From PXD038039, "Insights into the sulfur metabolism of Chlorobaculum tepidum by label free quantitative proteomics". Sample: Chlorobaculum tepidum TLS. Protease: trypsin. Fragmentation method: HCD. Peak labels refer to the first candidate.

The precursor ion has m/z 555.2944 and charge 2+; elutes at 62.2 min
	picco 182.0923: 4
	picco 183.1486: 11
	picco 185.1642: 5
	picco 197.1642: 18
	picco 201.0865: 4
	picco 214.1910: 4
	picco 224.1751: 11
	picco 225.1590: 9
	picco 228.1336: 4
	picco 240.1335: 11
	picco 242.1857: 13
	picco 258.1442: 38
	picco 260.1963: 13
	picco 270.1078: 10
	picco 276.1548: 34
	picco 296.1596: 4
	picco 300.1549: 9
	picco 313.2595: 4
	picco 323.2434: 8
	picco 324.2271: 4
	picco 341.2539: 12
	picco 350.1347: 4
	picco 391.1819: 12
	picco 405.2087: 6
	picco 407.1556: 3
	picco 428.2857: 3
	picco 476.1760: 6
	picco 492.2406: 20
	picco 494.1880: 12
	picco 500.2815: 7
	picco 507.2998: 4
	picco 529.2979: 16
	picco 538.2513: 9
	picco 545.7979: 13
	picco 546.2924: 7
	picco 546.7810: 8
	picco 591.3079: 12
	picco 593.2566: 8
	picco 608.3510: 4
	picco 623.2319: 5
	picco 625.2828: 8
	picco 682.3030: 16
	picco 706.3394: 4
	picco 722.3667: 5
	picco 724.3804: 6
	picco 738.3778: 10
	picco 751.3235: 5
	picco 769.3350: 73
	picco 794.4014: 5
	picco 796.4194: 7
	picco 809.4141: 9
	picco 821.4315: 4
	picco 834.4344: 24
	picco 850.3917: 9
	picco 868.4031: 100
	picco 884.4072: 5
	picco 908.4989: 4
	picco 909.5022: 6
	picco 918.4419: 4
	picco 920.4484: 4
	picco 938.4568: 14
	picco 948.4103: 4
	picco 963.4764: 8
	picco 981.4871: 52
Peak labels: 214.1910 [a2] | 224.1751 [b2-H2O] | 225.1590 [b2-NH3] | 242.1857 [b2] | 258.1442 [y2-H2O] | 276.1548 [y2] | 313.2595 [a3] | 323.2434 [b3-H2O] | 324.2271 [b3-NH3] | 341.2539 [b3] | 350.1347 [internal SFD] | 391.1819 [y3] | 407.1556 [internal GSFD] | 428.2857 [b4] | 538.2513 [y4] | 546.2924 [precursor-H2O^2] | 546.7810 [precursor-NH3^2] | 625.2828 [y5] | 682.3030 [y6] | 751.3235 [y7-H2O] | 769.3350 [y7] | 834.4344 [b8] | 850.3917 [y8-H2O] | 868.4031 [y8] | 963.4764 [b9] | 981.4871 [y9]
Rank 1: KLVSGSFDEK - very high, 99%
Error: -2.0 ppm
Bonds covered: 9 of 9
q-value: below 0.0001
Probably mixed in: AVEAFVSGNSK, 2+, precursor 554.79. Ions: 300.1549 [b3] | 405.2087 [y4] | 492.2406 [y5] | 591.3079 [y6] | 738.3778 [y7] | 809.4141 [y8] | 938.4568 [y9]